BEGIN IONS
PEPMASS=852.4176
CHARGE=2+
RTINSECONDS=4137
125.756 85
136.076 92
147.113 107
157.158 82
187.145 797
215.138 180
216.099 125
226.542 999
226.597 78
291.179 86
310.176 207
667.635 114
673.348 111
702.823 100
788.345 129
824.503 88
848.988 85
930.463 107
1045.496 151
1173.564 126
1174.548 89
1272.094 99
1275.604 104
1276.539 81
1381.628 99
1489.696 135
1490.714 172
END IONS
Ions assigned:
147.113	y1 +K
310.176	y2 +Y
673.348	y5 +SYI
930.463	y7 +AW
1045.496	y8 +D
1173.564	y9 +Q
1489.696	y12 +SQT
215.138	b2 +TI
187.145	a2
216.099	int(SQ)
136.076	immonium Y
Candidate: TISQTQDAWSYIYK (0.99)
Modifications: none
Elemental formula: C78H114N18O25
Theoretical neutral mass: 1702.8203 Da
Precursor mass error: +0.2 ppm
Backbone bonds with an ion: 7 of 13
Measured neutral mass: 1702.821 Da
Residues the ladder does not order: T1-I2, S3-T5, A8-W9, S10-I12

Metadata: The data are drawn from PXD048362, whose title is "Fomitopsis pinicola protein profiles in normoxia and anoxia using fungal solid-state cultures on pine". The origin of the sample is Fomitopsis pinicola. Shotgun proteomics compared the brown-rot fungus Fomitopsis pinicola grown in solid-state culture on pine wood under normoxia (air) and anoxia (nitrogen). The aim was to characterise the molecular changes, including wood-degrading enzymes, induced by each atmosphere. Enzymatic digestion was performed using trypsin. These spectra were measured on Orbitrap Exploris 480.